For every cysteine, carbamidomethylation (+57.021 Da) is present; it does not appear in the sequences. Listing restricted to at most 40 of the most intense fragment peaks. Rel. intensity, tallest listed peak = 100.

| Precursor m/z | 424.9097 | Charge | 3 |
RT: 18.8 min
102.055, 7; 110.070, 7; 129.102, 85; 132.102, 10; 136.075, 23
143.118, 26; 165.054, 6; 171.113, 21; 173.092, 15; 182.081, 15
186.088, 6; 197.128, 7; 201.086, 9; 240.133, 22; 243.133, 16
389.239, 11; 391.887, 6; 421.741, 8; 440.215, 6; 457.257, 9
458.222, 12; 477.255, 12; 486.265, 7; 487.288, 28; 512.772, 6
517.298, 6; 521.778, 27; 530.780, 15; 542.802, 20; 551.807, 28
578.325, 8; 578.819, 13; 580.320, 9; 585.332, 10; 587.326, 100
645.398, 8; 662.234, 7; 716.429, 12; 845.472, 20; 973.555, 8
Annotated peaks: 132.102 [y1+]; 389.239 [y3+]; 517.298 [y4+]; 645.398 [y5+]; 716.429 [y6+]; 845.472 [y7+]; 487.288 [y8++]; 551.807 [y9++]; 587.326 [y10++]; 391.887 [y10+++]; 171.113 [b2+]; 243.133 [y2-H2O+]; 542.802 [y9-H2O++]; 578.325 [y10-H2O++]; 578.819 [y10-NH3++]; 143.118 [a2+]; 173.092 [int(AE-CO)]; 201.086 [int(AE)]; 458.222 [int(AEKE)]; 102.055 [imm. E]
Possible identities:
1. VAEKEAKQKEL | near certain, 99%
Formula: C55H97N15O19
Calculated mass: 1271.7085 Da
Share of listed intensity explained: 56%
Backbone bonds with an ion: 9 of 10
Protein: Lysine--tRNA ligase (KARS1, Q15046)
Position in protein: 33-43
Precursor neutral mass: 1271.707 Da

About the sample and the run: Sample from Homo sapiens. The fragments were produced by HCD.